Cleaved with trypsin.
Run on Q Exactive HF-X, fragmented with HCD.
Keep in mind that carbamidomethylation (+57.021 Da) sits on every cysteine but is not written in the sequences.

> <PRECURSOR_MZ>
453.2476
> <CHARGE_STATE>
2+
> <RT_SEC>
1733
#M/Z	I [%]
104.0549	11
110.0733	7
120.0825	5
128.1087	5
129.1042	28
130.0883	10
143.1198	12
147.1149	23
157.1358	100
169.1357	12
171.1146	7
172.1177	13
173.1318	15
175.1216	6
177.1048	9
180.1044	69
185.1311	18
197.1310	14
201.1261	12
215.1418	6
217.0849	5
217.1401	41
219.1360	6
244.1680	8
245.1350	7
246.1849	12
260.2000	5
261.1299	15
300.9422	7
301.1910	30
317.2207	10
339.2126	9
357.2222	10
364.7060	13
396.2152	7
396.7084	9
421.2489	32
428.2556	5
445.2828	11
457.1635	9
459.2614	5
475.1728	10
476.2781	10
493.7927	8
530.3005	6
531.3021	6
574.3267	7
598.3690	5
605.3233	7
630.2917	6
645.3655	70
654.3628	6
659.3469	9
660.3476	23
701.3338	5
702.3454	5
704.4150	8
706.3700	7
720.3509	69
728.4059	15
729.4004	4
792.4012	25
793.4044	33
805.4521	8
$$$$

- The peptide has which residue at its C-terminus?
  Lysine (K)

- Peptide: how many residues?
  The peptide is 8 residues long.

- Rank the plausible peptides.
  - LM[+15.9949]AEQGLK (confidence 0.99)

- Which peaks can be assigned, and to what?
    645.37 y6
  421.25 prec-64^2
  129.10 y1-18
  792.40 y7
  147.11 y1
  728.41 y7-64
  261.13 b2
  197.13 b2-64
  364.71 y7-64^2
  445.28 y4
  104.05 Imm-M
  130.09 y1-17
  317.22 y3
  396.71 y7^2
  574.33 y5
  260.20 y2
  428.26 y4-17
Probable second peptide in the scan: MIEASAPGK, 2+, precursor 452.24. Ions: b2 245.14, y3 301.19, y5 459.26, y6 530.30, y7 659.35